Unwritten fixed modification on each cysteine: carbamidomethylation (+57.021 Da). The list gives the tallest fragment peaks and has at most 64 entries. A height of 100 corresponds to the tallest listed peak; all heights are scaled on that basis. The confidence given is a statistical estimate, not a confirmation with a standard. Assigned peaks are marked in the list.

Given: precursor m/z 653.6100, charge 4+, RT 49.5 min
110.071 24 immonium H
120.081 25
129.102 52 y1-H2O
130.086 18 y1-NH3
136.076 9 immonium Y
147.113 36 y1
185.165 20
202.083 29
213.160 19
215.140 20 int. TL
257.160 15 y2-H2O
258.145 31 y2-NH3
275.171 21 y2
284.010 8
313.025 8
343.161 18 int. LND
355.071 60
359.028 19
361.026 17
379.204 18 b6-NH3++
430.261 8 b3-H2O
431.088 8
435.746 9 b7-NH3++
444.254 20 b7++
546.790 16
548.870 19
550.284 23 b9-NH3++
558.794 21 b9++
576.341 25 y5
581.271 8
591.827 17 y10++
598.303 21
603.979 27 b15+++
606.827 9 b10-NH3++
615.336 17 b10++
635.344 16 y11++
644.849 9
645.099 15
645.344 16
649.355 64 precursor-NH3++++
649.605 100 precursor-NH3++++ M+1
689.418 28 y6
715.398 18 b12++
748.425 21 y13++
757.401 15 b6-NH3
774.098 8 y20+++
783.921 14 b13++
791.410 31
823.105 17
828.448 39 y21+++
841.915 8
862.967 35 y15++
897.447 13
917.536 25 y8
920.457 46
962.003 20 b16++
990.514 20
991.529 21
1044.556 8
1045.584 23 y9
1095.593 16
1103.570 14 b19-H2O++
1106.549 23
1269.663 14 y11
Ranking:
#1 KYRPQTLNDLISHQDILSTIQK (confidence 0.99)
PTMs: none
Precursor error: -0.8 ppm
Intensity explained: 63%
Protein: Replication factor C subunit 5 (RFC5, P40937)
Location: 25-46
Residues the ladder does not order: R3-L7, N8-D9, S18-I20

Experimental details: The material is from Homo sapiens. The spectra were recorded with HCD fragmentation.